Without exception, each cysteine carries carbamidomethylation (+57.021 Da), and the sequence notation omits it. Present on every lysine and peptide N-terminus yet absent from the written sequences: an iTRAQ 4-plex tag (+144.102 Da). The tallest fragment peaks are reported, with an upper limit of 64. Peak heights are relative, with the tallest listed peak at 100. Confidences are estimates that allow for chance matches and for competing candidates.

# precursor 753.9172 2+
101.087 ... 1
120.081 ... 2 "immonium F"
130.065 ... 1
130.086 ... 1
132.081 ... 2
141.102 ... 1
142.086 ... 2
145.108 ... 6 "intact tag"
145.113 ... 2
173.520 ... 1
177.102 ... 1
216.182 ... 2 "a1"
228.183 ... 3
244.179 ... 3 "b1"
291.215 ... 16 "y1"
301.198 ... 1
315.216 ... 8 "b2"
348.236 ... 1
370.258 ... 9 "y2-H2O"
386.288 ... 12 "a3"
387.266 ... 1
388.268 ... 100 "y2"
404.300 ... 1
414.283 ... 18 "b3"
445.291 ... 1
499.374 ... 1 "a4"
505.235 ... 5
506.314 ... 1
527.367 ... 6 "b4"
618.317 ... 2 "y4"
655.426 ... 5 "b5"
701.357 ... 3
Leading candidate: VAVIQFSDDPK
Posterior probability: 99%
Molecular formula: C63[13C]6H111N15[15N]2O20; Theoretical neutral mass: 1505.8333 Da; Error: -8.9 ppm; Bond coverage: 8 of 10; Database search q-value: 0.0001; Protein match: Collagen alpha-3(VI) chain (COL6A3, P12111); Residues: 1271-1281; Organism: Homo sapiens; Stretches of unproven order: F6-S7

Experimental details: The sample was taken from Homo sapiens. Recorded for this sample: material: brain vessel tissue; groups in itraq mix: control and three intracranial aneurysm subgroups (pooled). Enzyme: trypsin. Spectra were recorded on LTQ Orbitrap using HCD fragmentation.